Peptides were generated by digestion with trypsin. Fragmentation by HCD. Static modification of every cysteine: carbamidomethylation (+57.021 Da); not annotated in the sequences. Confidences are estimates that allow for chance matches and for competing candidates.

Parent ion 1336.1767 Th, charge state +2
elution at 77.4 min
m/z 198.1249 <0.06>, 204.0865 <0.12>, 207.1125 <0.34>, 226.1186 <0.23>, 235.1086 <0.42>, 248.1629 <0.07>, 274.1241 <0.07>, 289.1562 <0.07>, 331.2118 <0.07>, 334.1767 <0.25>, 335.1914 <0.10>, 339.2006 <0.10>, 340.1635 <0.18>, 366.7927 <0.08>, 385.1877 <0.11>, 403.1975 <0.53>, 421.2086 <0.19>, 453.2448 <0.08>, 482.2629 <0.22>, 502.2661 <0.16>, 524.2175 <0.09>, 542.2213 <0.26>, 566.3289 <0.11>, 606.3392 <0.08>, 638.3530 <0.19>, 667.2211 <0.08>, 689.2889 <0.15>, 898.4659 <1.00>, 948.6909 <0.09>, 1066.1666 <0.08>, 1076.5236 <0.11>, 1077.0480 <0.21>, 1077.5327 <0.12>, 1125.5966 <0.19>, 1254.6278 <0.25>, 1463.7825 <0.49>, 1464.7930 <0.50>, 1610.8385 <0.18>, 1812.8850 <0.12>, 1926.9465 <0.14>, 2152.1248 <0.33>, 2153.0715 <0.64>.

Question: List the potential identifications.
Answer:
1. SFVSVPQNSDFPIQNLPYGVFSTK | firm, 99%

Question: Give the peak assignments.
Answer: 198.1249 [int(PQ-CO)] | 207.1125 [a2] | 226.1186 [int(PQ)] | 235.1086 [b2] | 248.1629 [y2] | 334.1767 [b3] | 335.1914 [y3] | 339.2006 [int(PIQ)] | 340.1635 [int(PQN)] | 403.1975 [b4-H2O] | 421.2086 [b4] | 453.2448 [int(PIQN)] | 482.2629 [y4] | 502.2661 [b5-H2O] | 542.2213 [int(PQNSD)] | 566.3289 [int(PIQNL)] | 638.3530 [y6] | 689.2889 [int(PQNSDF)] | 898.4659 [y8] | 1076.5236 [y19++] | 1125.5966 [y10] | 1463.7825 [y13] | 1464.7930 [y13 isotope] | 1610.8385 [y14] | 1812.8850 [y16] | 1926.9465 [y17]

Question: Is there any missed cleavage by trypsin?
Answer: There are none.

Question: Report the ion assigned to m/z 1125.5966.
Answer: At m/z 1125.5966: y10, corresponding to the last 10 residues (NLPYGVFSTK), charge 1+.